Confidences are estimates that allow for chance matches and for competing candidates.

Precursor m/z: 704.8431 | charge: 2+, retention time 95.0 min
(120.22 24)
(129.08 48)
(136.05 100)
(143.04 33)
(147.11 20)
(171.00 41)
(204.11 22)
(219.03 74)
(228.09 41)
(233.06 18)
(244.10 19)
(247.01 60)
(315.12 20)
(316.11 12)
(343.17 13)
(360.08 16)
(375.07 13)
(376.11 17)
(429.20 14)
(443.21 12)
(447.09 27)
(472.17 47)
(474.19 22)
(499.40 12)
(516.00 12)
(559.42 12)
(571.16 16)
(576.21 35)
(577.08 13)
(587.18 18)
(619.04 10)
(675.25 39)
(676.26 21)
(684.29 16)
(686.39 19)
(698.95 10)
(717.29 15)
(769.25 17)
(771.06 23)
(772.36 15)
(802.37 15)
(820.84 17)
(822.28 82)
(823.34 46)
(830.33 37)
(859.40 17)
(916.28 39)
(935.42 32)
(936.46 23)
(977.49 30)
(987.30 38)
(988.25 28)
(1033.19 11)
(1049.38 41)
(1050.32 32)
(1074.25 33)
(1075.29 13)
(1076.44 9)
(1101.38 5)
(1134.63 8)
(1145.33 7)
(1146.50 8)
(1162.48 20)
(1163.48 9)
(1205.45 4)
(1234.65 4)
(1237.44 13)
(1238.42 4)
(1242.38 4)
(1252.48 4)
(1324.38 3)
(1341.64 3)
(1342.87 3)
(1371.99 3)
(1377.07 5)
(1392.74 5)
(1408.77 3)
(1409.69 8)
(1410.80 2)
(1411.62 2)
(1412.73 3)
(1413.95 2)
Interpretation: DMLNLFVENEGK [near certain, 99%]
Mods: none; Theoretical neutral mass: 1407.6704 Da; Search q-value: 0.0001; Observed mass: 1407.672 Da; Residues whose order the peaks leave open: D1-M2, N9-E10
Annotation: 129.08 -> y1-H2O | 147.11 -> y1 | 204.11 -> y2 | 219.03 -> a2 | 247.01 -> b2 | 315.12 -> y3-H2O | 360.08 -> b3 | 429.20 -> y4-H2O | 447.09 -> y4 | 474.19 -> b4 | 576.21 -> y5 | 577.08 -> y5 iso1 | 587.18 -> b5 | 675.25 -> y6 | 676.26 -> y6 iso1 | 717.29 -> b6-NH3 | 822.28 -> y7 | 823.34 -> y7 iso1 | 935.42 -> y8 | 936.46 -> y8 iso1 | 1049.38 -> y9 | 1050.32 -> y9 iso1 | 1162.48 -> y10 | 1163.48 -> y10 iso1 | 1205.45 -> b10 | 1234.65 -> a11

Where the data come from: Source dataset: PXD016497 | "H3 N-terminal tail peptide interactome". organism=Xenopus laevis. Experimental condition: material: egg extract; extract: biotinylated H3.3 N-terminal tail peptide pull-down, streptavidin beads. The peptides result from digestion with trypsin. The spectra come from Orbitrap Fusion, and fragmentation was by HCD. Fragment m/z values are accurate only to about 0.5.